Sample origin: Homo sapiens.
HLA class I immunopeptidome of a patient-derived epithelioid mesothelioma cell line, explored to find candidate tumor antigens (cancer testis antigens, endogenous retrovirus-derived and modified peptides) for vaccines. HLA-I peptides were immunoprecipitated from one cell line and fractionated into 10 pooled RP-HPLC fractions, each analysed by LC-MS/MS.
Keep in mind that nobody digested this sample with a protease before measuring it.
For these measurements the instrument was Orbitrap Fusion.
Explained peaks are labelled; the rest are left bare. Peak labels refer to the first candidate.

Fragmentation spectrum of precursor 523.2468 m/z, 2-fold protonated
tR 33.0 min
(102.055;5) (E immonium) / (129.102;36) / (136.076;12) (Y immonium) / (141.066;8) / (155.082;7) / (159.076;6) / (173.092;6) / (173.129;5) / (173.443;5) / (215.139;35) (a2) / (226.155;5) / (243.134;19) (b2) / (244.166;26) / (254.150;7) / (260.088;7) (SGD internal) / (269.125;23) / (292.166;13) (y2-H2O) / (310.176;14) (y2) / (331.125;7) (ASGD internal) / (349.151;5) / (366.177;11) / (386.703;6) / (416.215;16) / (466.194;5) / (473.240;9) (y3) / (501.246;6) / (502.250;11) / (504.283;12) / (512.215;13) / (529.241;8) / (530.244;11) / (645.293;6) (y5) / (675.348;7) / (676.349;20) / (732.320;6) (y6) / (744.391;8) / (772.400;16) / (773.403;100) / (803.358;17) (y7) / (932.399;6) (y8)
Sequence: LEASGDYKY (near certain)
Molecular formula: C47H68N10O17; Theoretical neutral mass: 1044.4764 Da; Precursor mass error: +2.5 ppm; Bonds covered: 6 of 8; Residues whose order the peaks leave open: G5-D6, K8-Y9